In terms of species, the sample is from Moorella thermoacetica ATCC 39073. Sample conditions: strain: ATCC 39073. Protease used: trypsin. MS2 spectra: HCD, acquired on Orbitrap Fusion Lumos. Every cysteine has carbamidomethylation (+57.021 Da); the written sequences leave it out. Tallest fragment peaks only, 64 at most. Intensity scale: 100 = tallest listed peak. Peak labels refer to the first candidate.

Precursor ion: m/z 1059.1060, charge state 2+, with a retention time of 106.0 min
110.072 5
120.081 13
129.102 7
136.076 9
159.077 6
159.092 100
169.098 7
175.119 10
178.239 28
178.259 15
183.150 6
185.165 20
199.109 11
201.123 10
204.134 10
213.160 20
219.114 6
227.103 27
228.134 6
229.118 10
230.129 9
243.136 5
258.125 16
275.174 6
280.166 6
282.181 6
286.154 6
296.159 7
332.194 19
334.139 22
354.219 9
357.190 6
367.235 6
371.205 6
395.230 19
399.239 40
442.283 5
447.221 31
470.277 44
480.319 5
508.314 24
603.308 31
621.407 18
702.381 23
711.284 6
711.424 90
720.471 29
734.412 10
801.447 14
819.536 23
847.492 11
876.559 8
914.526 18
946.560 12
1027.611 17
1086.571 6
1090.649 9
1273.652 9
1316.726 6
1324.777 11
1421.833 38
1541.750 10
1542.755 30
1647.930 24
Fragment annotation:
y2: 204.134
y3: 275.174
y4: 332.194
y5: 447.221
y7: 603.308
y8: 702.381
y9: 801.447
y10: 914.526
y11: 1027.611
y14: 1324.777
y15: 1421.833
y15++: 711.424
y17: 1647.930
b2: 213.160
b3: 399.239
b4: 470.277
y1-H2O: 129.102
a2: 185.165
a4: 442.283
int(AP): 169.098
int(PT): 199.109
int(TV): 201.123
int(PE): 227.103
int(WA-CO): 230.129
int(WA): 258.125
int(VW): 286.154
int(PPT): 296.159
int(VWA): 357.190
int(PPTV): 395.230
int(PPTVI): 508.314
Imm-W: 159.092
Best match: LVWAPEPPTVILVVGVN[Deamidated]GAGK
Estimated confidence: 99%
Share of listed intensity explained: 66% | Precursor neutral mass: 2116.197 Da | Residues the ladder does not order: L1-V2, P5-E6, P8-V10, G15-V16, G20-K21